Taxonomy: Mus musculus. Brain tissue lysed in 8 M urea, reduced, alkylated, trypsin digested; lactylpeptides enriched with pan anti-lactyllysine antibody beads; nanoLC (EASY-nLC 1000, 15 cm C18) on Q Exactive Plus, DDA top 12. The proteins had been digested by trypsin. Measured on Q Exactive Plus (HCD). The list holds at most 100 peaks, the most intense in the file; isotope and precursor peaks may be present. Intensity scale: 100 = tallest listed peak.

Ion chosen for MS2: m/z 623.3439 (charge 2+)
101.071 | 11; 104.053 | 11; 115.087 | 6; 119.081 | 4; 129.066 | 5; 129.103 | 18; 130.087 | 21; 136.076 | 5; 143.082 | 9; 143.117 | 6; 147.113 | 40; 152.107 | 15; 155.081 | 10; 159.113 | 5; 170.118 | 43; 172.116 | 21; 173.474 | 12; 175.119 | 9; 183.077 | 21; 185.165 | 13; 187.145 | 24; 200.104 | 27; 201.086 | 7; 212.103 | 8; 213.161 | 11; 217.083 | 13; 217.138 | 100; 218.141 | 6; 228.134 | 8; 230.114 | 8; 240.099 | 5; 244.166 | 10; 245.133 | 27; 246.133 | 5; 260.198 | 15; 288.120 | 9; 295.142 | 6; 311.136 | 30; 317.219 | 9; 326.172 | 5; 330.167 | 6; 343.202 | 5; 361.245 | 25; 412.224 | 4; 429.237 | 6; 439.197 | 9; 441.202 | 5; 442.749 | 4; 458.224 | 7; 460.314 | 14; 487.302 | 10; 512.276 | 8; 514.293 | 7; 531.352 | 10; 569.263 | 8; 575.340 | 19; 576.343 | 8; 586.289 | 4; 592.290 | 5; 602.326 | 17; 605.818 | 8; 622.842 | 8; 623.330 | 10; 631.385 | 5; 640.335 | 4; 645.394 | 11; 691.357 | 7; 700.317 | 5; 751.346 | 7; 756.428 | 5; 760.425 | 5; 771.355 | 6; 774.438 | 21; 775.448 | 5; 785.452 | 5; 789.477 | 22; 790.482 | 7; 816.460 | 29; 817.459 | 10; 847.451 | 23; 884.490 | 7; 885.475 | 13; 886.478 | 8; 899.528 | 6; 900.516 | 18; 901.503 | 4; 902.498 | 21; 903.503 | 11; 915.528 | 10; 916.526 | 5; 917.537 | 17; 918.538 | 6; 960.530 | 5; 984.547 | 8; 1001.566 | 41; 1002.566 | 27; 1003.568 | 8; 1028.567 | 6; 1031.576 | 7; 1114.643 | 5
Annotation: [(147.113, "y1"), (260.198, "y2"), (317.219, "y3"), (531.352, "y4"), (645.394, "y5"), (774.438, "y6"), (902.498, "y7"), (1001.566, "y8"), (1114.643, "y9"), (245.133, "b2"), (129.103, "y1-H2O"), (130.087, "y1-NH3"), (756.428, "y6-H2O"), (884.490, "y7-H2O"), (885.475, "y7-NH3"), (442.749, "y7-H2O++"), (984.547, "y8-NH3"), (217.138, "a2"), (458.224, "internal ENK[hydroxyisobutyryl]"), (586.289, "internal QENK[hydroxyisobutyryl]"), (101.071, "Imm-Q"), (104.053, "Imm-M"), (218.141, "a2 iso1"), (775.448, "y6 iso1"), (886.478, "y7-NH3 iso1"), (903.503, "y7 iso1"), (1002.566, "y8 iso1"), (1003.568, "y8 iso2")]
Ranking:
  MIVQENK[hydroxyisobutyryl]GLK, probability 0.90
PTMs: hydroxyisobutyrylation on K7
Formula: C54H96N14O17S
Calculated monoisotopic mass: 1244.6799 Da
Precursor mass error: -5.3 ppm
Explained intensity: 38%
Taxon: Mus musculus
Precursor neutral mass: 1244.673 Da
Stretches of unproven order: none